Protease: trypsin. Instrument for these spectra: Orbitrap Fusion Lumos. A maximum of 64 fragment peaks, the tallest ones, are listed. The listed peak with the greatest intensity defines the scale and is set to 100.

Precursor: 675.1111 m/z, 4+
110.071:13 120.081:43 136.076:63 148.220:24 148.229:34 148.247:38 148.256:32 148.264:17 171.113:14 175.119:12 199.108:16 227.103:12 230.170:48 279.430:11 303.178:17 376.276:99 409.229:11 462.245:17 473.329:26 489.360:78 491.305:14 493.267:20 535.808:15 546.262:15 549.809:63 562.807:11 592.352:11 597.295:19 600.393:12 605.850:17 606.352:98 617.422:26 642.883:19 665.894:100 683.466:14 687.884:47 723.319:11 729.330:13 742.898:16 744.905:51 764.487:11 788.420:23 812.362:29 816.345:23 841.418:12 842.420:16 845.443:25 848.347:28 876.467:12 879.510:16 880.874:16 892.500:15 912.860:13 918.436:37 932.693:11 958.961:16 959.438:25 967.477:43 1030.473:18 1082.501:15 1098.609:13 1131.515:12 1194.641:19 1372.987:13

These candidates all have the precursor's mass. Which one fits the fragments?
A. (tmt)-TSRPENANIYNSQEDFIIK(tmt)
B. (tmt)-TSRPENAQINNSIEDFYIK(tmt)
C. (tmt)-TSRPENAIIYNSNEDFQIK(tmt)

Option C. Matched b and y ion counts: 3 for A, 3 for B and 14 for C.

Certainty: 0.99
Fragment assignments: 376.276 = y1 +K(tmt); 489.360 = y2 +I; 617.422 = y3 +Q; 764.487 = y4 +F; 879.510 = y5 +D; 493.267 = b7^2+; 1098.609 = b8 +I; 549.809 = b8^2+; 606.352 = b9^2+ +I; 687.884 = b10^2+ +Y; 744.905 = b11^2+ +N; 788.420 = b12^2+ +S; 845.443 = b13^2+ +N; 967.477 = b15^2+ +ED; 600.393 = y3-NH3; 958.961 = b15-NH3^2+; 199.108 = internal PE-CO; 227.103 = internal PE; 120.081 = imm F; 136.076 = imm Y; 230.170 = tag ion